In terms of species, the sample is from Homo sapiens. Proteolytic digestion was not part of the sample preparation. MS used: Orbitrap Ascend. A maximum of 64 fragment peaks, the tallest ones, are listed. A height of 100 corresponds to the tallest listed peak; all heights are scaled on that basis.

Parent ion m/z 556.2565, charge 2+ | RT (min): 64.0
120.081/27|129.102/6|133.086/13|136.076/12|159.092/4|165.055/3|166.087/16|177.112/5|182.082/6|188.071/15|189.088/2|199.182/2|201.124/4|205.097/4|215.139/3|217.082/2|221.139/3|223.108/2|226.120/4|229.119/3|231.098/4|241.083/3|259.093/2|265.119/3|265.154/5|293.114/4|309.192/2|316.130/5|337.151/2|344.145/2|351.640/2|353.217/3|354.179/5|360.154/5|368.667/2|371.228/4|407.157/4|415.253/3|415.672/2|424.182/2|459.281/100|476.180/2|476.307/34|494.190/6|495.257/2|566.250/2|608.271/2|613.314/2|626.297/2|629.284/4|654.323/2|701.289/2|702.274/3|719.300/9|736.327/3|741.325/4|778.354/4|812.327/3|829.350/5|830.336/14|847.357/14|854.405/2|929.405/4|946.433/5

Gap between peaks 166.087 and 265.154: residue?
Gap of 99.067 observed, consistent with residue mass 99.068 for valine (V).

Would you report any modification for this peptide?
The answer is no.

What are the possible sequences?
- YENSPQQVF [0.99]

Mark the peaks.
120.081	Imm-F
166.087	y1+
847.357	b7+
830.336	b7-NH3+
136.076	Imm-Y
719.300	b6+
494.190	b4+
354.179	int(PQQ)
946.433	b8+
265.154	y2+
829.350	b7-H2O+
407.157	b3+
929.405	b8-NH3+
293.114	b2+
265.119	a2+
702.274	b6-NH3+
476.180	b4-H2O+
701.289	b6-H2O+

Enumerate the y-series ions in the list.
y1 and y2.

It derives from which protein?
Complement C3 (C3, P01024), residues 210 to 218.

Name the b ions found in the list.
b2, b3, b4, b6, b7 and b8.

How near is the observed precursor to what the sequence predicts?
The calculated m/z equals 556.2564; accordingly, the error equals +0.2 ppm.